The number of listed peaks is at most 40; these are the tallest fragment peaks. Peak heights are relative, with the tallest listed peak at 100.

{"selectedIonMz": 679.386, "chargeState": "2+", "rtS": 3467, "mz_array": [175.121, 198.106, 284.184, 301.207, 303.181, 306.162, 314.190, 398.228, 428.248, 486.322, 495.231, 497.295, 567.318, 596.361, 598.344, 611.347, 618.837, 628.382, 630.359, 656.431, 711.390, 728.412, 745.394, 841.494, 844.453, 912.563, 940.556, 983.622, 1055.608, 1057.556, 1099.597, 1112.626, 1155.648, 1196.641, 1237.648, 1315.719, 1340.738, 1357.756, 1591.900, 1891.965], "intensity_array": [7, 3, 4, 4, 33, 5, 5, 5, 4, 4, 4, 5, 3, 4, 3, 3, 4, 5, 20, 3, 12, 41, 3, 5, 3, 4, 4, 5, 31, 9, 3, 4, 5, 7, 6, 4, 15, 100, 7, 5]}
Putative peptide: [iTRAQ4plex]-RGGVVDIVDGAR
Confidence in the match: 0.99
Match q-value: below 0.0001
From protein: DNA-directed RNA polymerase subunit beta (rpoB, B5ELX2)
Species: Acidithiobacillus ferrooxidans
Precursor neutral mass: 1356.757 Da
Residues whose order the peaks leave open: G2-V4
Annotated peaks: 728.412 b6+ | 303.181 y3+ | 1055.608 b9+ | 630.359 y6+ | 711.390 b6-NH3+ | 1057.556 y11+ | 175.121 y1+ | 841.494 b7+ | 497.295 b4-NH3+ | 398.228 b3-NH3+ | 596.361 b5-NH3+ | 940.556 b8+ | 301.207 b1+ | 1112.626 b10+ | 745.394 y7+ | 844.453 y8+

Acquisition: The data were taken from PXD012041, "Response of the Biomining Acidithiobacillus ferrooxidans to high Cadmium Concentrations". This sample is of Acidithiobacillus ferrooxidans ATCC 53993 origin. The sample: strain: ATCC 53993; material: cells; itraq mix: control (114), adapted to 100 mM CdSO4 (115), 60 min shock in 75 mM CdSO4 (116). The protein sample was treated with trypsin for digestion. Which instrument? TripleTOF 5600.